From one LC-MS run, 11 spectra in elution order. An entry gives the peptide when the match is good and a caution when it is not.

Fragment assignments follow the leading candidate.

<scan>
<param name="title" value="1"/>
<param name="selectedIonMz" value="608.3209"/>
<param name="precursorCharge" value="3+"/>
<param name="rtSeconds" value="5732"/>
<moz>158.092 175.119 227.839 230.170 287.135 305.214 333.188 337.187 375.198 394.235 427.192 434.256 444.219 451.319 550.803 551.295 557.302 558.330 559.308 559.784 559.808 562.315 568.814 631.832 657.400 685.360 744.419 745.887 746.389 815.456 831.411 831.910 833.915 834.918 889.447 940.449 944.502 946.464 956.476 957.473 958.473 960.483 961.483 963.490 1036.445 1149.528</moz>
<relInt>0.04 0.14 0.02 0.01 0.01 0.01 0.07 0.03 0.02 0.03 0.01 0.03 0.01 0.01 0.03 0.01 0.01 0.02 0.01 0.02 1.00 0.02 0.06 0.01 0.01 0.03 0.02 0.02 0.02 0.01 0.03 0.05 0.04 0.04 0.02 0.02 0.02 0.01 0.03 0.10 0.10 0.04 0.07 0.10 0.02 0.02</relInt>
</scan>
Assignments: 175.119 (y1 +R); 333.188 (y3 +SA); 1036.445 (y10); 1149.528 (y11 +I); 631.832 (b9(2+)); 745.887 (b11(2+) +LD); 158.092 (y1-NH3); 558.330 (b2-NH3); 657.400 (b3-NH3); 305.214 (tag ion); 746.389 (b11(2+) 13C)
Proposed sequence: [TMTpro]-NRVIGSGC[Carbamidomethyl]NLDSAR, 90%
Cleavages seen: 5 of 13

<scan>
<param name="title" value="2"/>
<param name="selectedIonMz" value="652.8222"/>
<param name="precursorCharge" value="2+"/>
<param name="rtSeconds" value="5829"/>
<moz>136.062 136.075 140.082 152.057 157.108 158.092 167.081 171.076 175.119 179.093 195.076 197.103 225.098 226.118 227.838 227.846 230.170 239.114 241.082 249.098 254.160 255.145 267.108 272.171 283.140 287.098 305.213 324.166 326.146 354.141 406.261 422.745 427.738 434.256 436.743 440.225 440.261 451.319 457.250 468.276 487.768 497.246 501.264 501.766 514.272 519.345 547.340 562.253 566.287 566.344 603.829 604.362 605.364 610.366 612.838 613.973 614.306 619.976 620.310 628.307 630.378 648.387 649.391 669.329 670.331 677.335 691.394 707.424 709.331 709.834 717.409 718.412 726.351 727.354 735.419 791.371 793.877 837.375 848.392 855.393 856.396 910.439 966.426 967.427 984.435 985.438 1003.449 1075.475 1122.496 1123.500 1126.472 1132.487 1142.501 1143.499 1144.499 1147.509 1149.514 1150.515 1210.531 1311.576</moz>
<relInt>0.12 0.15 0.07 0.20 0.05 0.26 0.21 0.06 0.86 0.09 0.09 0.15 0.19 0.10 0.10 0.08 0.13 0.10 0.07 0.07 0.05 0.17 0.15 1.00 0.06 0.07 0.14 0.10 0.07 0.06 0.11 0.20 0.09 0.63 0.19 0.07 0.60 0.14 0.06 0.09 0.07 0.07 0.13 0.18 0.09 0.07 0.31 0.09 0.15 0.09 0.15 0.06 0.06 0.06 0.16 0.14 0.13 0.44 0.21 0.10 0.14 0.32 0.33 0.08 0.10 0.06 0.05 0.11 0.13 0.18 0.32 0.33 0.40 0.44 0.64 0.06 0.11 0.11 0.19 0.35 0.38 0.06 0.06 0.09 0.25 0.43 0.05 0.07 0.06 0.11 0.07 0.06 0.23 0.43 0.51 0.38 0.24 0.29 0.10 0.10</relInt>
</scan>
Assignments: 175.119 (y1 +R); 457.250 (y4 +PQG); 514.272 (y5 +G); 677.335 (y6 +Y); 468.276 (b1 +[TMTpro]-Y); 628.307 (b2 +C[Carbamidomethyl]); 791.371 (b3 +Y); 848.392 (b4 +G); 157.108 (y1-H2O); 158.092 (y1-NH3); 440.225 (y4-NH3); 497.246 (y5-NH3); 136.075 (imm. Y); 305.213 (tag ion)
Proposed sequence: [TMTpro]-YC[Carbamidomethyl]YGPQGR, 90%
Cleavages seen: 5 of 7

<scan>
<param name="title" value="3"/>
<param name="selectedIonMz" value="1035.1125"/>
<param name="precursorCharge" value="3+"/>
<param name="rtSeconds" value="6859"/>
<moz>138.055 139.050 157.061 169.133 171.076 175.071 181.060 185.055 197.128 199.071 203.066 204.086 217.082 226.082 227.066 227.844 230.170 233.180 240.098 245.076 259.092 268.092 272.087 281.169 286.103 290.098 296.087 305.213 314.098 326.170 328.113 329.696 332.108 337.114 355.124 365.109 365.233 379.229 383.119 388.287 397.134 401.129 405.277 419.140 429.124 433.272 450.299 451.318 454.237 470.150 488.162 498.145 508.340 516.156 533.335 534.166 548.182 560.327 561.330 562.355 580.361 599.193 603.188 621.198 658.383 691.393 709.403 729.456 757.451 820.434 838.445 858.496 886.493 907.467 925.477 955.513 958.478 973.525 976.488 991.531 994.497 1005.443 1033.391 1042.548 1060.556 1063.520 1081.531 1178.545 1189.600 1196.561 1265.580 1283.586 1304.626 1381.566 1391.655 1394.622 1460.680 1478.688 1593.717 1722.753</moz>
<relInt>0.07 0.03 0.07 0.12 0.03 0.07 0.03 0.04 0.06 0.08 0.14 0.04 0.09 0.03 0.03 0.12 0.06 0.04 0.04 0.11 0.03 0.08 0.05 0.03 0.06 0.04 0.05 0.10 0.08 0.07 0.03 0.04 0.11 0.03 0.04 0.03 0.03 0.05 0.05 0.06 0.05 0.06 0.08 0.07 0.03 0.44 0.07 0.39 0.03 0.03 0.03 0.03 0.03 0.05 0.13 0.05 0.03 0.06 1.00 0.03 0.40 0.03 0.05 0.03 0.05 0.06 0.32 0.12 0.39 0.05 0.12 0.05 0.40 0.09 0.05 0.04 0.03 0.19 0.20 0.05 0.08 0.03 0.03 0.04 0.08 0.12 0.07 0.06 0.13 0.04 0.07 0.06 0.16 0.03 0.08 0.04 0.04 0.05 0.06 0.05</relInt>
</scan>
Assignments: 451.318 (y1 +K[TMTpro]); 580.361 (y2 +E); 709.403 (y3 +E); 838.445 (y4 +E); 1005.443 (y5 +S[Phospho]); 1381.566 (y9); 433.272 (b1 +[TMTpro]-Q); 561.330 (b2 +Q); 658.383 (b3 +P); 757.451 (b4 +V); 886.493 (b5 +E); 973.525 (b6 +S); 1060.556 (b7 +S); 1189.600 (b8 +E); 1304.626 (b9 +D); 1391.655 (b10 +S); 1478.688 (b11 +S); 1593.717 (b12 +D); 1722.753 (b13 +E); 562.355 (y2-H2O); 691.393 (y3-H2O); 820.434 (y4-H2O); 907.467 (y5-H3PO4); 454.237 (y5-H3PO4(2+)); 994.497 (y6-H3PO4); 1081.531 (y7-H3PO4); 1196.561 (y8-H3PO4); 1283.586 (y9-H3PO4); 955.513 (b6-H2O); 1042.548 (b7-H2O); 1460.680 (b11-H2O); 405.277 (a1); 533.335 (a2); 729.456 (a4); 858.496 (a5); 157.061 (internal-SS-H2O); 169.133 (internal-PV-CO); 175.071 (internal-SS); 185.055 (internal-DS-H2O); 197.128 (internal-PV); 199.071 (internal-ES-H2O); 203.066 (internal-DS); 217.082 (internal-ES); 227.066 (internal-ED-H2O); 245.076 (internal-ED); 259.092 (internal-EE); 272.087 (internal-DSS-H2O); 290.098 (internal-DSS); 314.098 (internal-SED-H2O); 326.170 (internal-PVE); 332.108 (internal-SED); 419.140 (internal-SSED); 305.213 (tag ion)
Proposed sequence: [TMTpro]-QQPVESSEDSSDESDSSS[Phospho]EEEK[TMTpro], 80%; [TMTpro]-QQPVESSEDSSDESDSS[Phospho]SEEEK[TMTpro], 10%
The doubt is over which residue is modified.

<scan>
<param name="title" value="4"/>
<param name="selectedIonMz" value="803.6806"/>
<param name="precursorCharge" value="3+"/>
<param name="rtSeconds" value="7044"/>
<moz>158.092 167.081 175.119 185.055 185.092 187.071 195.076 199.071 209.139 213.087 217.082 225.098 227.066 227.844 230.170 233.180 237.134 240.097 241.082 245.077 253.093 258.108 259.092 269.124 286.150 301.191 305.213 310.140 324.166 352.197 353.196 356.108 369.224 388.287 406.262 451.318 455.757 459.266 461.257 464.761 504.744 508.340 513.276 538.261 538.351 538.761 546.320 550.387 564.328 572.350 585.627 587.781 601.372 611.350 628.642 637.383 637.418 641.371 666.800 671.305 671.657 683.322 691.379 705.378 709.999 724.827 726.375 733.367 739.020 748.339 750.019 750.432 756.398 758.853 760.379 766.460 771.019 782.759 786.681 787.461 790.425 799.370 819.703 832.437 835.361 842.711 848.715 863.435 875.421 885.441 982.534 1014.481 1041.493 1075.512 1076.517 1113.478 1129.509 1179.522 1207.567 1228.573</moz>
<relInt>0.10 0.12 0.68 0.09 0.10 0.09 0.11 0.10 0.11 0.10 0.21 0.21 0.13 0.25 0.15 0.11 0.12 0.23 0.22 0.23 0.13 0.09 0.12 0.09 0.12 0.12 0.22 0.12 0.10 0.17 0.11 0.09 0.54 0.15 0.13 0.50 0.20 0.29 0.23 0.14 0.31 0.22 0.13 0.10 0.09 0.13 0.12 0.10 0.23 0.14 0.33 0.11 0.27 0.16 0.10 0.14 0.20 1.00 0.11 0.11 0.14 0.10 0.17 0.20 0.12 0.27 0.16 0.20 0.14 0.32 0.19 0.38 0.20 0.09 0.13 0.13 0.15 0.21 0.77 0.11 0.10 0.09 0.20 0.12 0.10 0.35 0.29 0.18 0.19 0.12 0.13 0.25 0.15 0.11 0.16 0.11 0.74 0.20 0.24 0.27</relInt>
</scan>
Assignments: 175.119 (y1 +R); 369.224 (y3 +PP); 611.350 (y5 +LE); 726.375 (y6 +D); 863.435 (y7 +H); 1075.512 (y9 +PD); 538.261 (y9(2+)); 406.262 (b1 +[TMTpro]-T); 564.328 (b3 +AS); 790.425 (b5 +PE); 158.092 (y1-NH3); 352.197 (y3-NH3); 546.320 (b3-H2O); 771.019 (precursor-H3PO4(3+)); 305.213 (tag ion); 538.761 (y9(2+) 13C)
Proposed sequence: [TMTpro]-TASPEDS[Phospho]DM[Oxidation]PDHDLEPPR, 90%
Cleavages seen: 9 of 17

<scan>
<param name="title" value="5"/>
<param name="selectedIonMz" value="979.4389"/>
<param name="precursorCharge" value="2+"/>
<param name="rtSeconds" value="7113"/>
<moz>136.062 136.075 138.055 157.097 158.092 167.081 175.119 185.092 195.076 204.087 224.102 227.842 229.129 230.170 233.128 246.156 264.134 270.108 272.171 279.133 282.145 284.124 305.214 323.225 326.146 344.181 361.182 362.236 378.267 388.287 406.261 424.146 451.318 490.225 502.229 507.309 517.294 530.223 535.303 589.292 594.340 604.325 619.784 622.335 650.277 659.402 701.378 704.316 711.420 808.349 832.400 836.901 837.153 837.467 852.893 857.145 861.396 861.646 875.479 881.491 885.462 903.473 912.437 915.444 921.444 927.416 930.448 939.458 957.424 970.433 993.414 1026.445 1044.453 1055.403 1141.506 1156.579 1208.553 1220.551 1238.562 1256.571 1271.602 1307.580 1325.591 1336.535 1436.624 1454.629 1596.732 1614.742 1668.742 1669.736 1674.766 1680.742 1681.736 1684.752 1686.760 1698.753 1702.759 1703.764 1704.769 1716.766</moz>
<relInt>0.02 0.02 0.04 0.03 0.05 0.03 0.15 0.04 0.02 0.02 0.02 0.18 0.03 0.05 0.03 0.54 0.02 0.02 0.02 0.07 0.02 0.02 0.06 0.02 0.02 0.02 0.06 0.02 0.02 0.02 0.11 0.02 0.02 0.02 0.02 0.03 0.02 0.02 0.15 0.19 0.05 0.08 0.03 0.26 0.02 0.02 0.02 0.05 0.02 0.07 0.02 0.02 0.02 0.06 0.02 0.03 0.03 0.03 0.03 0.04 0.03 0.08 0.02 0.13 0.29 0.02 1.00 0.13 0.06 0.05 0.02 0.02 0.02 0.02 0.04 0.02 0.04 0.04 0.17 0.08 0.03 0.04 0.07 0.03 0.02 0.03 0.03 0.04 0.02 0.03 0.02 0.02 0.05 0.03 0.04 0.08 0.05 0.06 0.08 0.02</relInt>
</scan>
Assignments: 175.119 (y1 +R); 246.156 (y2 +A); 361.182 (y3 +D); 490.225 (y4 +E); 589.292 (y5 +V); 704.316 (y6 +D); 1055.403 (y9 +PSS[Phospho]); 1336.535 (y12 +PPS); 406.261 (b1 +[TMTpro]-T); 535.303 (b2 +E); 622.335 (b3 +S); 903.473 (b6 +PPS); 158.092 (y1-NH3); 229.129 (y2-NH3); 957.424 (y9-H3PO4); 1044.453 (y10-H3PO4); 1141.506 (y11-H3PO4); 1238.562 (y12-H3PO4); 619.784 (y12-H3PO4(2+)); 1325.591 (y13-H3PO4); 1454.629 (y14-H3PO4); 517.294 (b2-H2O); 604.325 (b3-H2O); 701.378 (b4-H2O); 885.462 (b6-H2O); 1156.579 (b9-H3PO4); 1271.602 (b10-H3PO4); 1614.742 (b13-H3PO4); 378.267 (a1); 507.309 (a2); 594.340 (a3); 875.479 (a6); 930.448 (precursor-H3PO4(2+)); 970.433 (precursor-H2O(2+)); 157.097 (internal-SP-CO); 167.081 (internal-SP-H2O); 185.092 (internal-SP); 264.134 (internal-SPP-H2O); 282.145 (internal-SPP); 305.214 (tag ion)
Proposed sequence: [TMTpro]-TESPPSPSS[Phospho]DVEDAR, 55%; [TMTpro]-TESPPSPS[Phospho]SDVEDAR, 45%
The doubt is over which residue is modified.

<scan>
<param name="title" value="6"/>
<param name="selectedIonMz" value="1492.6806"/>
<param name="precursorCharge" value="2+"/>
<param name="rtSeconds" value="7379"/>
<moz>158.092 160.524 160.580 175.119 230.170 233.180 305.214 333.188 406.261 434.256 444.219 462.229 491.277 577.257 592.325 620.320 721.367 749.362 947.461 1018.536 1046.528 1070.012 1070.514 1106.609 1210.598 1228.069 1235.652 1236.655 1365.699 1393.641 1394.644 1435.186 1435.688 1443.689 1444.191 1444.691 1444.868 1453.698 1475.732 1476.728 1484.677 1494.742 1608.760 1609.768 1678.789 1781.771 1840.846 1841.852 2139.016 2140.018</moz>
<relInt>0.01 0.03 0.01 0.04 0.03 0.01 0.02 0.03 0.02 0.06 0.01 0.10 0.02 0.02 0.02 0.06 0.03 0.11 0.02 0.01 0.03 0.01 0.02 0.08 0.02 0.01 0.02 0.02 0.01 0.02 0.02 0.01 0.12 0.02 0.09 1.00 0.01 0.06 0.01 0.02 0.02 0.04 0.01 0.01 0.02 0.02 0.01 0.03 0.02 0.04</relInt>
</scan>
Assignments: 175.119 (y1 +R); 333.188 (y3 +SA); 462.229 (y4 +E); 577.257 (y5 +D); 1106.609 (y7 +PK[TMTpro]); 1235.652 (y8 +E); 1608.760 (y11 +DEE); 434.256 (b1 +[TMTpro]-E); 491.277 (b2 +G); 620.320 (b3 +E); 749.362 (b4 +E); 947.461 (b6 +PT); 1046.528 (b7 +V); 158.092 (y1-NH3); 444.219 (y4-H2O); 1475.732 (y10-H2O); 1840.846 (y13-H3PO4); 1393.641 (b10-H3PO4); 406.261 (a1); 592.325 (a3); 721.367 (a4); 1018.536 (a7); 1443.689 (precursor-H3PO4(2+)); 305.214 (tag ion); 1236.655 (y8 13C); 1394.644 (b10-H3PO4 13C); 1476.728 (y10-H2O 13C); 1609.768 (y11 13C)
Proposed sequence: [TMTpro]-EGEEPTVYS[Phospho]DEEEPK[TMTpro]DESAR, 99%
Cleavages seen: 13 of 19

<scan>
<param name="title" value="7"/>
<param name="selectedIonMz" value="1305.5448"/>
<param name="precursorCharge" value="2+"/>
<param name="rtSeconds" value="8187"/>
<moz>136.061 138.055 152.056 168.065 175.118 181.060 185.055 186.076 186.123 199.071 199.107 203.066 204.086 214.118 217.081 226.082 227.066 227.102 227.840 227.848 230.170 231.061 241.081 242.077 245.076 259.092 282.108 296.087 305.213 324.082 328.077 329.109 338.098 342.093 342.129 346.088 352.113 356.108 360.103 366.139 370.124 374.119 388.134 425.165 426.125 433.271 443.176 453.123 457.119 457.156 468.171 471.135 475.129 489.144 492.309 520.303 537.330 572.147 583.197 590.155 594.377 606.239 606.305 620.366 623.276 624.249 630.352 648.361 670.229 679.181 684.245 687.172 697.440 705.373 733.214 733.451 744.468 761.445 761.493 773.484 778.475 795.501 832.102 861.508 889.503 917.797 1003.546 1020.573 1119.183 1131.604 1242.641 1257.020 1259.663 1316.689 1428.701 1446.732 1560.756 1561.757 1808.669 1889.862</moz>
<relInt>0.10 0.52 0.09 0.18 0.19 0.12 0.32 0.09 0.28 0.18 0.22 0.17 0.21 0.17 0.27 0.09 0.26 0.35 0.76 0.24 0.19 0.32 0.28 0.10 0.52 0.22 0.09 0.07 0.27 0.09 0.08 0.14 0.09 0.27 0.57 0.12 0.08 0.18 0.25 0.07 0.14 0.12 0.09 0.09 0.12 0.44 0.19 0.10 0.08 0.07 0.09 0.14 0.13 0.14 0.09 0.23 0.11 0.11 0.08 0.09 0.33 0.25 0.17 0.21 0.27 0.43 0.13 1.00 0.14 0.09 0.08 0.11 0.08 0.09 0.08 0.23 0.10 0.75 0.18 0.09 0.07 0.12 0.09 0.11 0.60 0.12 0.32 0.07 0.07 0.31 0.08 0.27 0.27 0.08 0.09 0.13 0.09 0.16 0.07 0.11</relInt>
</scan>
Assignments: 624.249 (y5); 433.271 (b1 +[TMTpro]-Q); 520.303 (b2 +S); 648.361 (b3 +Q); 761.445 (b4 +I); 889.503 (b5 +Q); 1003.546 (b6 +N); 1131.604 (b7 +Q); 1259.663 (b8 +Q); 1316.689 (b9 +G); 1560.756 (b11 +ED); 606.239 (y5-H2O); 630.352 (b3-H2O); 1242.641 (b8-NH3); 1428.701 (b10-NH3); 492.309 (a2); 620.366 (a3); 733.451 (a4); 861.508 (a5); 342.129 (internal-DPE); 443.176 (internal-PEDT); 457.156 (internal-DPED); 305.213 (tag ion); 1561.757 (b11 13C)
Proposed sequence: [TMTpro]-QSQIQNQQGEDS[Phospho]GSDPEDTY, 65%; [TMTpro]-QSQIQNQQGEDSGS[Phospho]DPEDTY, 35%
The doubt is over which residue is modified.

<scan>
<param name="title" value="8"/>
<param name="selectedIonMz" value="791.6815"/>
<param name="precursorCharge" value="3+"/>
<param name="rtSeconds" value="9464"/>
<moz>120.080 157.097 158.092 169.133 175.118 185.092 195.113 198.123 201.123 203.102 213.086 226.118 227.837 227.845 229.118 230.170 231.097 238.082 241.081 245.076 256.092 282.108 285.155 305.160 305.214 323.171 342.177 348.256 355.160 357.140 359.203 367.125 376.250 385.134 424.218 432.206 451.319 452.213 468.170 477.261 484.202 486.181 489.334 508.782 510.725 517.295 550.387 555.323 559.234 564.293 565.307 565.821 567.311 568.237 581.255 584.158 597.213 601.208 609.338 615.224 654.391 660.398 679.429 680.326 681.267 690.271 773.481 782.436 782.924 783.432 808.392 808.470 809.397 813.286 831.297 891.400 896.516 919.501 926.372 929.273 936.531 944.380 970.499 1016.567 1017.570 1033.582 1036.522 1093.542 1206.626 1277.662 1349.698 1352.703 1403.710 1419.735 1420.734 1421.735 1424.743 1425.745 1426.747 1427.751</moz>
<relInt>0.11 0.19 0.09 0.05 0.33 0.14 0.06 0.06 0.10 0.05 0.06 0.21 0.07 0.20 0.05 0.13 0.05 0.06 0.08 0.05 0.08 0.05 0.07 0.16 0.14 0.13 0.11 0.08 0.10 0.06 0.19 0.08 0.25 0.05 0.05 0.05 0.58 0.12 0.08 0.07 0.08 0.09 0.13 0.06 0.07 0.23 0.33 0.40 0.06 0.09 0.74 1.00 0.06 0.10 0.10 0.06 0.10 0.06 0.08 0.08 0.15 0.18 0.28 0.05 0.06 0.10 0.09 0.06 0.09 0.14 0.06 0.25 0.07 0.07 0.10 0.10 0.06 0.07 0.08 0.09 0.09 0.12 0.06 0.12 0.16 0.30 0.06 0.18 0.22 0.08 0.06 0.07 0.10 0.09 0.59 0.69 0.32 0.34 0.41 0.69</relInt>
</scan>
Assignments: 175.118 (y1 +R); 359.203 (y3 +PS); 555.323 (y5 +PV); 654.391 (y6 +V); 783.432 (y7 +E); 896.516 (y8 +L); 477.261 (b2 +[TMTpro]-GD); 564.293 (b3 +S); 158.092 (y1-NH3); 342.177 (y3-NH3); 891.400 (b6-H3PO4); 305.214 (tag ion)
Proposed sequence: [TMTpro]-GDSES[Phospho]EEDEDLEVPVPSR, 85%; [TMTpro]-GDS[Phospho]ESEEDEDLEVPVPSR, 5%
The doubt is over which residue is modified.
Cleavages seen: 8 of 17

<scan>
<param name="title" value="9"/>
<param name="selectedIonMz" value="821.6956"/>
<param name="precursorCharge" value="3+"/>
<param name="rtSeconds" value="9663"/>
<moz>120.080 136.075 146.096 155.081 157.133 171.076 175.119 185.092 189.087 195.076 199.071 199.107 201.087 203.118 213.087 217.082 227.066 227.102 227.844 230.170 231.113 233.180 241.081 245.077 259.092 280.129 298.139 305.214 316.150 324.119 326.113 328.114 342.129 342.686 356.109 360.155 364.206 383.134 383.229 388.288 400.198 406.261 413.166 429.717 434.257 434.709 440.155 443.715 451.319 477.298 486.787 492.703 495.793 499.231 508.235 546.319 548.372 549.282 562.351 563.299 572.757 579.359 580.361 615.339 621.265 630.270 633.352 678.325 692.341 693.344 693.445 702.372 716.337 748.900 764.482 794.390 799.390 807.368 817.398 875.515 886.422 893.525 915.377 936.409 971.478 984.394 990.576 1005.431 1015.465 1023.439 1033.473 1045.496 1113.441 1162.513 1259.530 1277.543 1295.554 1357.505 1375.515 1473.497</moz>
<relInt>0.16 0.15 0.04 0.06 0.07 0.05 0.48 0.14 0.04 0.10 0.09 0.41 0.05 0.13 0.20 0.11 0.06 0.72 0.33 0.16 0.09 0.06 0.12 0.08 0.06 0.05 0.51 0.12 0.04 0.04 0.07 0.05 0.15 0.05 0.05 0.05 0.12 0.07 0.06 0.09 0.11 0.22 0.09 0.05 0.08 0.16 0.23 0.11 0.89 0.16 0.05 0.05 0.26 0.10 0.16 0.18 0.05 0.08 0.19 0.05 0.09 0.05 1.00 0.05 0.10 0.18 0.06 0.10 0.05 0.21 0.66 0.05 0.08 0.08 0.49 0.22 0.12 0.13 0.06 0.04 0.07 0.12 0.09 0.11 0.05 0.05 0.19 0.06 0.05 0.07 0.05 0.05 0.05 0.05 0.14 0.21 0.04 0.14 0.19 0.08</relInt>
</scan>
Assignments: 451.319 (y1 +K[TMTpro]); 580.361 (y2 +E); 693.445 (y3 +L); 764.482 (y4 +A); 893.525 (y5 +E); 990.576 (y6 +P); 495.793 (y6(2+)); 406.261 (b1 +[TMTpro]-T); 477.298 (b2 +A); 1473.497 (b10); 562.351 (y2-H2O); 875.515 (y5-H2O); 486.787 (y6-H2O(2+)); 546.319 (b3-H3PO4); 633.352 (b4-H3PO4); 915.377 (b6-H3PO4); 1375.515 (b10-H3PO4); 280.129 (internal-PEA-H2O); 298.139 (internal-PEA); 324.119 (internal-EDP-H2O); 342.129 (internal-EDP); 413.166 (internal-DPEA); 305.214 (tag ion)
Proposed sequence: [TMTpro]-TAS[Phospho]SS[Phospho]DSEEDPEALEK[TMTpro], 50%; [TMTpro]-TASS[Phospho]S[Phospho]DSEEDPEALEK[TMTpro], 20%; [TMTpro]-TAS[Phospho]SSDS[Phospho]EEDPEALEK[TMTpro], 15%; [TMTpro]-TASS[Phospho]SDS[Phospho]EEDPEALEK[TMTpro], 5%
The doubt is over which residue is modified.

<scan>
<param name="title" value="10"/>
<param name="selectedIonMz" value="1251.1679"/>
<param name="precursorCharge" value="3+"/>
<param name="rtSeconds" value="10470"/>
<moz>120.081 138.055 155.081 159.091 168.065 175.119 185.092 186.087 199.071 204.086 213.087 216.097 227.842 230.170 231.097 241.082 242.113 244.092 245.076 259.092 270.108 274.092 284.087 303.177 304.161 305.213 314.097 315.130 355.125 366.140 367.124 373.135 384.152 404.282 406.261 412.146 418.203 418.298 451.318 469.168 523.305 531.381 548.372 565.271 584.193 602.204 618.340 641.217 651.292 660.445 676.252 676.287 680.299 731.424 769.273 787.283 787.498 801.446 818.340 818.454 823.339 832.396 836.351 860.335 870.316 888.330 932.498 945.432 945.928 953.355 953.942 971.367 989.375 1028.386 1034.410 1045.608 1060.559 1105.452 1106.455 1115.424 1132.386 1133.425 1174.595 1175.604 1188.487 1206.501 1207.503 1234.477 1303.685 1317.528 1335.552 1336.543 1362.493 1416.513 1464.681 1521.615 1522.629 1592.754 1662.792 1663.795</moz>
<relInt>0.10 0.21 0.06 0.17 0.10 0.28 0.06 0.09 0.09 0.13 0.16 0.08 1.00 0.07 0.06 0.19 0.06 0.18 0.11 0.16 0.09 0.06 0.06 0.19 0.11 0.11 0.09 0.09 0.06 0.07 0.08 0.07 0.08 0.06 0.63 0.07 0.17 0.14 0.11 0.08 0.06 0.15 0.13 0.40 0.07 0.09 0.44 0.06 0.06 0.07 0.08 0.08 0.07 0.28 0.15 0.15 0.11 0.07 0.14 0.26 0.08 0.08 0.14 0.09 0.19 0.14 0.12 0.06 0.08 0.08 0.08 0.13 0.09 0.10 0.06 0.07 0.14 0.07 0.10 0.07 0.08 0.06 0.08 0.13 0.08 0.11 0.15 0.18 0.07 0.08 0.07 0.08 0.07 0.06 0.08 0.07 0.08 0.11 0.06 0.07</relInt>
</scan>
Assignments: 175.119 (y1 +R); 304.161 (y2 +E); 418.203 (y3 +N); 565.271 (y4 +F); 680.299 (y5 +D); 406.261 (b1 +[TMTpro]-T); 618.340 (b3 +PD); 731.424 (b4 +L); 818.454 (b5 +S); 932.498 (b6 +N); 1060.559 (b7 +Q); 1174.595 (b8 +N); 1662.792 (b13); 836.351 (y7-H3PO4); 1132.386 (y9-H3PO4); 315.130 (internal-DQA); 355.125 (internal-NEE-H2O); 373.135 (internal-NEE); 120.081 (imm. F); 159.091 (imm. W); 305.213 (tag ion); 1663.795 (b13 13C)
Proposed sequence: [TMTpro]-TPDLSNQNSSDQANEEWETAS[Phospho]ES[Phospho]SDFNER, 55%; [TMTpro]-TPDLSNQNSSDQANEEWETAS[Phospho]ESS[Phospho]DFNER, 30%; [TMTpro]-TPDLSNQNSSDQANEEWET[Phospho]ASES[Phospho]SDFNER, 5%
The doubt is over which residue is modified.

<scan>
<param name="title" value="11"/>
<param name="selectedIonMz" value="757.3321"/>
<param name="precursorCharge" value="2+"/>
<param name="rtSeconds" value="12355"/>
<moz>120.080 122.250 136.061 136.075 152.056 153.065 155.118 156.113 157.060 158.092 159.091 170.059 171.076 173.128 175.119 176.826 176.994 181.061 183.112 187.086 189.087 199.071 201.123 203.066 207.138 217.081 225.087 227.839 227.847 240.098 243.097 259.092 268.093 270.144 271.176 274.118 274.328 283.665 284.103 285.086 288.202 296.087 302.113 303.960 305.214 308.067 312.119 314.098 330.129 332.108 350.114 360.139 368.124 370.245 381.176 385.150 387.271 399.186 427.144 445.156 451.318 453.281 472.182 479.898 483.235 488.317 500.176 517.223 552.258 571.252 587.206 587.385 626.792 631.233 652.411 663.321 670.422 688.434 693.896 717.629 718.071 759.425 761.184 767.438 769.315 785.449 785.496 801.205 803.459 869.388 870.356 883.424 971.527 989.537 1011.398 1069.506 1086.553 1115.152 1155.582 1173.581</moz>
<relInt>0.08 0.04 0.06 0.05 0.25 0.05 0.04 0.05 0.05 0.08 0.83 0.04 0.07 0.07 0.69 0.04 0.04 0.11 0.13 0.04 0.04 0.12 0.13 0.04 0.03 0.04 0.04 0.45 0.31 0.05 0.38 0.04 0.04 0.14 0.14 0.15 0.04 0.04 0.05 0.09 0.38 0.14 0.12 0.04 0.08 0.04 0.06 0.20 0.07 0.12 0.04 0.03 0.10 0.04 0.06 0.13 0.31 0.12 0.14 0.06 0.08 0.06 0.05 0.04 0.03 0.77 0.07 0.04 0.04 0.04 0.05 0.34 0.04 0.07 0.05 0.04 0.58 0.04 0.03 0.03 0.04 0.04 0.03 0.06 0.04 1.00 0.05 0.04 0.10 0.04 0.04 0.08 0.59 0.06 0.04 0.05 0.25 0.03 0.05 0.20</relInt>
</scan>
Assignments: 175.119 (y1 +R); 288.202 (y2 +L); 387.271 (y3 +V); 488.317 (y4 +T); 587.385 (y5 +V); 883.424 (y7 +DT[Phospho]); 1069.506 (y8 +W); 243.097 (b2 +[Acetyl]-AE); 330.129 (b3 +S); 445.156 (b4 +D); 631.233 (b5 +W); 158.092 (y1-NH3); 271.176 (y2-NH3); 370.245 (y3-NH3); 670.422 (y6-H3PO4); 785.449 (y7-H3PO4); 971.527 (y8-H3PO4); 1086.553 (y9-H3PO4); 1173.581 (y10-H3PO4); 225.087 (b2-H2O); 312.119 (b3-H2O); 427.144 (b4-H2O); 173.128 (internal-VT-CO); 183.112 (internal-VT-H2O); 189.087 (internal-ES-CO); 199.071 (internal-ES-H2O); 201.123 (internal-VT); 203.066 (internal-SD); 217.081 (internal-ES); 274.118 (internal-DW-CO); 302.113 (internal-DW); 314.098 (internal-ESD-H2O); 332.108 (internal-ESD); 159.091 (imm. W)
Proposed sequence: [Acetyl]-AESDWDT[Phospho]VTVLR, 99%
Cleavages seen: 9 of 11

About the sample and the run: The sample originates from Homo sapiens. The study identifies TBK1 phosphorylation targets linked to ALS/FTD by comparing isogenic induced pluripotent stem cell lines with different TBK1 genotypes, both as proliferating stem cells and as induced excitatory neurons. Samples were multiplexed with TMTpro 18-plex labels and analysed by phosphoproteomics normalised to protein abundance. Protease for the digest: trypsin. These are HCD spectra.